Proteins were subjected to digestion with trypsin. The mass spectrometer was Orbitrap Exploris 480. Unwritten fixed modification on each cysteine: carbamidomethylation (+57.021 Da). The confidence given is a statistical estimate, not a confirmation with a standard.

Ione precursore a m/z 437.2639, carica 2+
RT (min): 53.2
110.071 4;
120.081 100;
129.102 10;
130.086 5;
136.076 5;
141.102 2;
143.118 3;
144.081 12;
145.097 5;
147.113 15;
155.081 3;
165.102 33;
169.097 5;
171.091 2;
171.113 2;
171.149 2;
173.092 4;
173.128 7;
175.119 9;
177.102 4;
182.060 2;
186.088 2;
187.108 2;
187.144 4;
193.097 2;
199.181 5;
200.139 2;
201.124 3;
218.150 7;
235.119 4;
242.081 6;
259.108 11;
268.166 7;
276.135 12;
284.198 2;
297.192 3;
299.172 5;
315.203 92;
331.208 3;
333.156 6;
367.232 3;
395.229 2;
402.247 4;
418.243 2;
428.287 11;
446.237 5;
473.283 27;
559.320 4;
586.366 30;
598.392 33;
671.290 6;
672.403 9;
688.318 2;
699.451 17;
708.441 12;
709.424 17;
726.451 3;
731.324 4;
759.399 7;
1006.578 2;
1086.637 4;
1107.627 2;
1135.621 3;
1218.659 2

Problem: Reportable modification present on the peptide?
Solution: None to report.

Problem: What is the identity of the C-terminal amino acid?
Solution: Lysine, i.e. K.

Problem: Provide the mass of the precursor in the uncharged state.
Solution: 872.513 Da [(m/z − 1.00728) × 2].

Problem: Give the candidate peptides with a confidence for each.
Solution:
1) FQGIIPAK [high, 99%]

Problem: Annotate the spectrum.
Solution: immonium F at 120.081, y(3) at 315.203, y(6) at 598.392, y(7)-NH3 at 709.424, y(1) at 147.113, b(2) at 276.135, y(4) at 428.287, b(2)-NH3 at 259.108, y(1)-H2O at 129.102, y(2) at 218.150, b(3) at 333.156, y(1)-NH3 at 130.086, internal PA at 169.097, internal QGI at 299.172, b(4) at 446.237, b(5) at 559.320, y(7) at 726.451, y(2)-NH3 at 201.124, internal GI-CO at 143.118, y(3)-H2O at 297.192, y(2)-H2O at 200.139, internal GII at 284.198, internal GI at 171.113, internal QG at 186.088, internal PA-CO at 141.102, a(4) at 418.243
Looks chimeric with: ATLIANIR [z=2] - b(2) at 173.092, y(1) at 175.119, y(3) at 402.247, y(4) at 473.283, y(5) at 586.366, y(6) at 699.451